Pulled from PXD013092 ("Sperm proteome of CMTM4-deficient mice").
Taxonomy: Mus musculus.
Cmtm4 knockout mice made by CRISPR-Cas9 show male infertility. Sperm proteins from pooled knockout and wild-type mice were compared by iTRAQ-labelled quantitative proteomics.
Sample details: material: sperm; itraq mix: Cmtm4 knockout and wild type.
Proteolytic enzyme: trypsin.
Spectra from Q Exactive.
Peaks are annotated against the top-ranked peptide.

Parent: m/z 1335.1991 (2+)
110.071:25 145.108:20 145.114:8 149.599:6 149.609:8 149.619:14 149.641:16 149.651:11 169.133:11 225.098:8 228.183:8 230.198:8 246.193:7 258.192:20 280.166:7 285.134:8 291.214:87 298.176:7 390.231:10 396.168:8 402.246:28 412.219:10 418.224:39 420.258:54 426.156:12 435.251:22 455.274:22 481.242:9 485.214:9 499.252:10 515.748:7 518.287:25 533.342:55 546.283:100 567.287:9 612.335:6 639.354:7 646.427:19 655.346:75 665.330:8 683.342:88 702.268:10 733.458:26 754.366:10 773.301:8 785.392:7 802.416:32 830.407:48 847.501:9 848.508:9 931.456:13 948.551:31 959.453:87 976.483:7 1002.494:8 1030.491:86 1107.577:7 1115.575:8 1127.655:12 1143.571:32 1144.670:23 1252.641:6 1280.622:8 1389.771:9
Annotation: 291.21 y1 +K[iTRAQ4plex], 420.26 y2 +E, 533.34 y3 +L, 646.43 y4 +L, 733.46 y5 +S, 847.50 y6 +N, 948.55 y7 +T, 1144.67 y9 +PV, 1389.77 y12 +SGT, 258.19 b1 +[iTRAQ4plex]-L, 418.22 b2 +C[Carbamidomethyl], 546.28 b3 +Q, 683.34 b4 +H, 830.41 b5 +F, 959.45 b6 +E, 1030.49 b7 +A, 1143.57 b8 +L, 1280.62 b9 +H, 402.25 y2-H2O, 665.33 b4-H2O, 754.37 b12-H2O²⁺, 230.20 a1, 390.23 a2, 518.29 a3, 655.35 a4, 802.42 a5, 931.46 a6, 1002.49 a7, 1115.58 a8, 1252.64 a9, 225.10 int. HS, 280.17 int. TPV-H2O, 285.13 int. HF, 298.18 int. TPV, 412.22 int. PVTN, 426.16 int. C[Carbamidomethyl]QH, 485.21 int. HFEA, 499.25 int. PVTNS, 612.34 int. PVTNSL, 110.07 immonium H, 145.11 cleaved tag, 848.51 y6 isotope
Top hit: [iTRAQ4plex]-LC[Carbamidomethyl]QHFEALHSGTPVTNSLLEK[iTRAQ4plex]
How sure: 0.99
Formula: C112[13C]6H189N31[15N]2O35S; Calculated monoisotopic mass: 2668.3887 Da; Bonds covered: 17 of 20; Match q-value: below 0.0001; From protein: Sperm acrosome-associated protein 9 (Spaca9, Q7TPM5); Protein positions: 79-99; Protein's organism: Mus musculus; Observed mass: 2668.384 Da